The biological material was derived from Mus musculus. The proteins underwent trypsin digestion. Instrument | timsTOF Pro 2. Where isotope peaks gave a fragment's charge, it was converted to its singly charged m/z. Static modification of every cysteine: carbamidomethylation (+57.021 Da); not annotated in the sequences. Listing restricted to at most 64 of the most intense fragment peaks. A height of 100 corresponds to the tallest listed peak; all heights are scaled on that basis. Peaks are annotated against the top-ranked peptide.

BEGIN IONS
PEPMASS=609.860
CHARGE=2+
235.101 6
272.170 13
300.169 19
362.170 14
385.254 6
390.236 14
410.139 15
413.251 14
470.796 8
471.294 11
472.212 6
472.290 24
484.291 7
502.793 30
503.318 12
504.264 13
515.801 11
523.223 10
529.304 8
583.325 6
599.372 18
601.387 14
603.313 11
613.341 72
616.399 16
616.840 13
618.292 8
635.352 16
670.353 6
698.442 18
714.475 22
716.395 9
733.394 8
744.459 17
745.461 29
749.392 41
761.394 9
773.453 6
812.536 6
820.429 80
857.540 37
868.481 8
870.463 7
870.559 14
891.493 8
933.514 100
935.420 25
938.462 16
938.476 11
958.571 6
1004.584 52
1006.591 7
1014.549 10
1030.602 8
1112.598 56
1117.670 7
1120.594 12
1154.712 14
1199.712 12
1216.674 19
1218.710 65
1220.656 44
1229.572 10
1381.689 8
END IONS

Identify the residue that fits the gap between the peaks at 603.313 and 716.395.
Taking the difference yields 113.082, in agreement with leucine or isoleucine (L/I), residue mass 113.084.

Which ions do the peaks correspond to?
y4	390.236
y5	503.318
y6	616.399
y7	744.459
y8	857.540
y9	1004.584
y9²⁺	502.793
y10	1117.670
b3	362.170
b5	603.313
b6	716.395
y6-NH3	599.372
y9-CH4SO²⁺	470.796
p	1218.710

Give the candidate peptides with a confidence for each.
TLM[+15.9949]IQLLSGVK
Probability correct: 99%

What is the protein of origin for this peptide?
Cyclin-dependent kinase 11B (Cdk11b, P24788), residues 530 to 540.

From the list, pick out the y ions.
y4, y5, y6, y7, y8, y9 and y10.

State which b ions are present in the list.
b3, b5 and b6.

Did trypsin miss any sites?
None present.